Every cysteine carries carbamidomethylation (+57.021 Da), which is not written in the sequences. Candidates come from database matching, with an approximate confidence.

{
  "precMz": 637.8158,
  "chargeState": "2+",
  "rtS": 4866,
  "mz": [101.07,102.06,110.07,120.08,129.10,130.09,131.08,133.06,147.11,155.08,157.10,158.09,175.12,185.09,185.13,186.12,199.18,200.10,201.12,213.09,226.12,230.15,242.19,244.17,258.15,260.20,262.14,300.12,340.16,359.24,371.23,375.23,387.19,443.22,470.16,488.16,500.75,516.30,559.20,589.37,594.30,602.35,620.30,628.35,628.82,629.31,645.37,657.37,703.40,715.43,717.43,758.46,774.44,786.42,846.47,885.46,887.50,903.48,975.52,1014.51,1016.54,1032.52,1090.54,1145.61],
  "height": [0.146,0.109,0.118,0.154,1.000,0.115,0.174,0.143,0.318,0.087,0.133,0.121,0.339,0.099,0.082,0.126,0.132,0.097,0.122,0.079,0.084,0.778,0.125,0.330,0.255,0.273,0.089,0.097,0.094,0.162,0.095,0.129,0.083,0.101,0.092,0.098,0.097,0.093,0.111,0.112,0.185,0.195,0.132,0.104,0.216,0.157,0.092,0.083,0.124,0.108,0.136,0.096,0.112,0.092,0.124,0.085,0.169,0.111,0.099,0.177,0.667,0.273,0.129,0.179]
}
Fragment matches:
- 175.12: y1 +R
- 375.23: y3 +VT
- 589.37: y5 +TL
- 717.43: y6 +Q
- 846.47: y7 +E
- 975.52: y8 +E
- 1090.54: y9 +D
- 594.30: y10(2+) +P
- 185.09: b2 +SP
- 300.12: b3 +D
- 158.09: y1-NH3
- 157.10: a2
- 101.07: immonium Q
- 102.06: immonium E
Sequence: SPDEEQTLVTR
Assignment confidence: firm
Competing matches: none close
Modified residues: none
Calculated monoisotopic mass: 1273.6150 Da
Precursor error: +1.6 ppm
Intensity explained: 18%
Measured neutral mass: 1273.617 Da
Termini: one end was not made by the enzyme

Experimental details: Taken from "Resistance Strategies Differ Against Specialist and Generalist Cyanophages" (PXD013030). Sample conditions: organism: Synechococcus; treatment: cyanophage infection. Digestion enzyme: trypsin. Acquisition details: instrument Q Exactive, fragmentation HCD.